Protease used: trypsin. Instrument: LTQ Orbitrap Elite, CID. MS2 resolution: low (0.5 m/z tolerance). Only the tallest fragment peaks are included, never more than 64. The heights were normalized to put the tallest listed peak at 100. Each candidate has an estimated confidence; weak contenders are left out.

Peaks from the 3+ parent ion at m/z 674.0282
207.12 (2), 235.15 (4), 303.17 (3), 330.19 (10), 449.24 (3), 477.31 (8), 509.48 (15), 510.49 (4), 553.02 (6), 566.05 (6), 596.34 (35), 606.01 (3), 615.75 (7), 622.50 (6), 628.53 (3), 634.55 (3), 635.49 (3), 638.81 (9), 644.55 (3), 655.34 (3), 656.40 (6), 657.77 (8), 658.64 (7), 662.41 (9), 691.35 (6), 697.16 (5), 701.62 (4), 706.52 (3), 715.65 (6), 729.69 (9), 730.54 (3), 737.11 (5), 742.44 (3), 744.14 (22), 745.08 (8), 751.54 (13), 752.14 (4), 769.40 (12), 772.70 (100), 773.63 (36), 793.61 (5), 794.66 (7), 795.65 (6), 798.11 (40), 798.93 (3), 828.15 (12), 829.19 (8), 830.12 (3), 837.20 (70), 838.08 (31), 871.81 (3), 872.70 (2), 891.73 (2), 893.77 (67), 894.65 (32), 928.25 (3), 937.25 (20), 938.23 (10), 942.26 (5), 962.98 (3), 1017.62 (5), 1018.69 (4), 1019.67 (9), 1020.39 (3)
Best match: FSLEGGDALIPMLKEMIR
Estimated probability: 0.99
Precursor error: +4.7 ppm | Explained intensity: 51% | Cleavages seen: 9 of 17 | Measured neutral mass: 2019.063 Da
Fragment matches:
207.12 → a2
235.15 → b2
330.19 → b3-18
477.31 → b4
509.48 → y8^2 or y14-18^3
566.05 → y9^2
596.34 → y16^3
622.50 → y10^2
737.11 → b14^2
744.14 → y13^2
772.70 → y14^2
828.15 → y15-18^2
837.20 → y15^2
893.77 → y16^2
937.25 → y17^2
1017.62 → y8